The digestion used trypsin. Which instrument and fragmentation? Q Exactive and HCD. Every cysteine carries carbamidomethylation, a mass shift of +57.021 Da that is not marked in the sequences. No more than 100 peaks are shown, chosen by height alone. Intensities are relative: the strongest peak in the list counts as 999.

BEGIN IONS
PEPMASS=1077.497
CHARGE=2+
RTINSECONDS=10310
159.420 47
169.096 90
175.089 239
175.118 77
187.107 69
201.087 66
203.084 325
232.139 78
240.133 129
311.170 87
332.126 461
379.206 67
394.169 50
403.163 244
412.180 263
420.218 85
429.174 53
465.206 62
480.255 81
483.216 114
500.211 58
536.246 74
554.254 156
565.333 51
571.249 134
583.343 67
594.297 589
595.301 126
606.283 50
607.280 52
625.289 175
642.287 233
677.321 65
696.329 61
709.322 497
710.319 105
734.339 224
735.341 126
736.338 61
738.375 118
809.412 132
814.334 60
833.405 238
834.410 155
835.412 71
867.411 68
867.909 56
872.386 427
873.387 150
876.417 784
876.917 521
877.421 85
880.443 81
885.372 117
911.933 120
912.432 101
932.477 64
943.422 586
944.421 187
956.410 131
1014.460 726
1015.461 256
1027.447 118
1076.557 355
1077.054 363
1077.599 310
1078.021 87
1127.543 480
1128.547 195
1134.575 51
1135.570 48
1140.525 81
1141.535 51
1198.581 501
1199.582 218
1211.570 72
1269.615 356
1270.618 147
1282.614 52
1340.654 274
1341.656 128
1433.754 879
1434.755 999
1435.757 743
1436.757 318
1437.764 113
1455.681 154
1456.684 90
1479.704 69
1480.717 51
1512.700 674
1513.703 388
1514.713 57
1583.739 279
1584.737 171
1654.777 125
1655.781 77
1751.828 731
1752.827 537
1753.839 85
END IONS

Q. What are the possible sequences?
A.
  AMEAPAAGDAAALAAYN(+0.98)NTFGR (prob. 0.98)

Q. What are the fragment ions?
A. internal AP at 169.096 | a2 at 175.089 | y1 at 175.118 | internal EA at 201.087 | b2 at 203.084 | y2 at 232.139 | internal APA at 240.133 | internal APAA at 311.170 | b3 at 332.126 | y3 at 379.206 | b4 at 403.163 | internal PAAGD at 412.180 | y4 at 480.255 | internal PAAGDA at 483.216 | b5 at 500.211 | b6 at 571.249 | y5 at 594.297 | y5 iso1 at 595.301 | b7 at 642.287 | y6 at 709.322 | y6 iso1 at 710.319 | b9 at 814.334 | y18-H2O²⁺ at 867.411 | y18-H2O²⁺ iso1 at 867.909 | y7 at 872.386 | y7 iso1 at 873.387 | y18²⁺ at 876.417 | y18²⁺ iso1 at 876.917 | y18²⁺ iso2 at 877.421 | b10 at 885.372 | y19²⁺ at 911.933 | y19²⁺ iso1 at 912.432 | y8 at 943.422 | y8 iso1 at 944.421 | b11 at 956.410 | y9 at 1014.460 | y9 iso1 at 1015.461 | b12 at 1027.447 | y10 at 1127.543 | y10 iso1 at 1128.547 | b13 at 1140.525 | b13 iso1 at 1141.535 | y11 at 1198.581 | y11 iso1 at 1199.582 | b14 at 1211.570 | y12 at 1269.615 | y12 iso1 at 1270.618 | b15 at 1282.614 | y13 at 1340.654 | y13 iso1 at 1341.656 | y14 at 1455.681 | y14 iso1 at 1456.684 | y15 at 1512.700 | y15 iso1 at 1513.703 | y15 iso2 at 1514.713 | y16 at 1583.739 | y16 iso1 at 1584.737 | y17 at 1654.777 | y17 iso1 at 1655.781 | y18 at 1751.828 | y18 iso1 at 1752.827 | y18 iso2 at 1753.839

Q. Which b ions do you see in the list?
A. b2, b3, b4, b5, b6, b7, b9, b10, b11, b12, b13, b14 and b15.

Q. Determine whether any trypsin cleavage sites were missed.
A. No.

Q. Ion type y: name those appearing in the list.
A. y1, y2, y3, y4, y5, y6, y7, y8, y9, y10, y11, y12, y13, y14, y15, y16, y17, y18 and y19.

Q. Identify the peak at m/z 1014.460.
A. m/z 1014.460 = y9; the last 9 residues (AAYNNTFGR), charge 1+.